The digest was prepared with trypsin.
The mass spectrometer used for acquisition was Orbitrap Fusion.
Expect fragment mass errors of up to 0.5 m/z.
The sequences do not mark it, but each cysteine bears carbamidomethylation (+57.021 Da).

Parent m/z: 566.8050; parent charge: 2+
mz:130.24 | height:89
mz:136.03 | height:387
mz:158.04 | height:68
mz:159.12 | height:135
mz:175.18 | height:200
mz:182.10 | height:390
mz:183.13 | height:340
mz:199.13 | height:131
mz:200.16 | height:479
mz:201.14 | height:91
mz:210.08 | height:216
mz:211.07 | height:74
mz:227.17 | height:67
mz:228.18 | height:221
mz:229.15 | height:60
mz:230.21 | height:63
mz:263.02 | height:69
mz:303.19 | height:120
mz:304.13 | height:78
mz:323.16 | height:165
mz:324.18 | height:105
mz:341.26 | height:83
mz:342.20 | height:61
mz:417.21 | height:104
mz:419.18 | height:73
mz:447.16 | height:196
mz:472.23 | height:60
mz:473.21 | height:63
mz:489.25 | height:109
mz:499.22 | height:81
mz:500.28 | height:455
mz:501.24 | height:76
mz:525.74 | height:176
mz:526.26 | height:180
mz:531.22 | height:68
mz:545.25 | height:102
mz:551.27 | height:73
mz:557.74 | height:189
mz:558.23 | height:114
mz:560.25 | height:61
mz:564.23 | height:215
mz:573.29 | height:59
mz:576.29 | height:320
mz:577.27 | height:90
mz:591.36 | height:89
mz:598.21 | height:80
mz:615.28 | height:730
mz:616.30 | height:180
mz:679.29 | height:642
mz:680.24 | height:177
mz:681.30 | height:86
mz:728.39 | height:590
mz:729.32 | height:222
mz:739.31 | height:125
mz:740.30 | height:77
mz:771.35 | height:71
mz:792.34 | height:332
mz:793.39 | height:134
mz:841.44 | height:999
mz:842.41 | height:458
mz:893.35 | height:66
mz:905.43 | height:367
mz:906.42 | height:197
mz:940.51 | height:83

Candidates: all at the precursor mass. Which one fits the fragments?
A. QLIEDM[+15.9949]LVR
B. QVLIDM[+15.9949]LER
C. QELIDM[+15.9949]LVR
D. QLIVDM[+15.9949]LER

(B)

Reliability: 99%
Marked peaks: 175.18: y1 | 304.13: y2 | 417.21: y3 | 564.23: y4 | 679.29: y5 | 792.34: y6 | 905.43: y7 | 228.18: b2 | 341.26: b3 | 158.04: y1-NH3 | 210.08: b2-H2O | 323.16: b3-H2O | 551.27: b5-H2O | 940.51: b8-H2O | 200.16: a2 | 557.74: p-H2O^2 | 680.24: y5 13C | 793.39: y6 13C | 906.42: y7 13C